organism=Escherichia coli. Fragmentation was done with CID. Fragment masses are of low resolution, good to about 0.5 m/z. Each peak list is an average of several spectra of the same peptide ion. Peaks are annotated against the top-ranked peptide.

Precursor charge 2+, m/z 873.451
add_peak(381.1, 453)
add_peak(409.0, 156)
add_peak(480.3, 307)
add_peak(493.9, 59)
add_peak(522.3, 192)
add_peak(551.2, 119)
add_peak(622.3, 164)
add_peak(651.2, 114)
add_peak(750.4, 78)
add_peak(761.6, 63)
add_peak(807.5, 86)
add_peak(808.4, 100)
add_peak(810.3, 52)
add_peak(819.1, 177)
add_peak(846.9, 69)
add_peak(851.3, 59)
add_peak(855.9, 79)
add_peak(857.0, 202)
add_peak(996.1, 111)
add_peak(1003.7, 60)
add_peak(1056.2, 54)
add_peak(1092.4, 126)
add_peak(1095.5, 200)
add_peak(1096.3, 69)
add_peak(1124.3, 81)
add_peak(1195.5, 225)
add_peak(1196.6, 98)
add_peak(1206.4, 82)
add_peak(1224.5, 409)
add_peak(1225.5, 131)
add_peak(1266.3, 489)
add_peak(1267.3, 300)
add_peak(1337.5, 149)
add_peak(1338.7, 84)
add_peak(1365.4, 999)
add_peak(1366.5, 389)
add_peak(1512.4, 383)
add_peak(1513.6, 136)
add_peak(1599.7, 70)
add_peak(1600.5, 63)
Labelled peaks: 381.1 y3, 409.0 b4, 480.3 y4, 522.3 b5, 551.2 y5, 622.3 y6, 651.2 b6, 750.4 y7, 761.6 y14(2+), 851.3 y8, 1095.5 y10, 1096.3 y10 M+1, 1124.3 b10, 1195.5 b11, 1196.6 b11 M+1, 1206.4 y11-H2O, 1224.5 y11, 1225.5 y11 M+1, 1266.3 b12, 1267.3 b12 M+1, 1337.5 y12, 1338.7 y12 M+1, 1365.4 b13, 1366.5 b13 M+1, 1512.4 b14, 1513.6 b14 M+1, 1599.7 b15, 1600.5 b15 M+1
Possible peptides:
1. Q(-17.03)LALIEDETQAAVFSK (99%)
Mods: cyclisation to pyroglutamate on Q1
Formula: C78H124N18O27
Explained intensity: 84%
Backbone bonds with an ion: 12 of 15
From protein: Uncharacterized protein YecF (yecF, P0AD07)
Location: 48-63